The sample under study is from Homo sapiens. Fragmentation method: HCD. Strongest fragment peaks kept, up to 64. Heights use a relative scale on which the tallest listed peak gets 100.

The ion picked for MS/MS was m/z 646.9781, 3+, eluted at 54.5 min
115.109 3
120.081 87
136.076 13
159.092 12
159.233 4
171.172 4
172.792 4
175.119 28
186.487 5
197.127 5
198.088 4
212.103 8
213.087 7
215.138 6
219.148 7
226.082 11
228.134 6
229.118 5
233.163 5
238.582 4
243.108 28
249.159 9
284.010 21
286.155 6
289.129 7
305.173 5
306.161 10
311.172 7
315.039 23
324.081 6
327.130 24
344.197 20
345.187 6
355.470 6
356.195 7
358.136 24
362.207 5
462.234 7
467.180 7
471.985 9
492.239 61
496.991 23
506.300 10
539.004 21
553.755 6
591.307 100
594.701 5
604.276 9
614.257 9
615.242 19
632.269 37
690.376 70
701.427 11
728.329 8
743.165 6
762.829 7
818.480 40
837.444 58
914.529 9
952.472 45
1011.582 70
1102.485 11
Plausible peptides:
1. PN[+0.9840]NTGFINQDFVVWMR - 55%
2. PNN[+0.9840]TGFINQDFVVWMR - 45%
Measured neutral mass: 1937.912 Da
Peak annotations for the leading candidate: immonium F = 120.081, immonium W = 159.092, y(1) = 175.119, b(2) = 213.087, int(IN) = 228.134, int(NQ) = 243.108, int(VW) = 286.155, y(2)-NH3 = 289.129, y(2) = 306.161, b(3) = 327.130, int(INQ) = 356.195, int(NQD) = 358.136, y(3) = 492.239, y(4) = 591.307, a(6) = 604.276, b(6)-H2O = 614.257, b(6)-NH3 = 615.242, b(6) = 632.269, y(5) = 690.376, b(7)-NH3 = 728.329, y(6) = 837.444, y(7) = 952.472, b(10) = 1102.485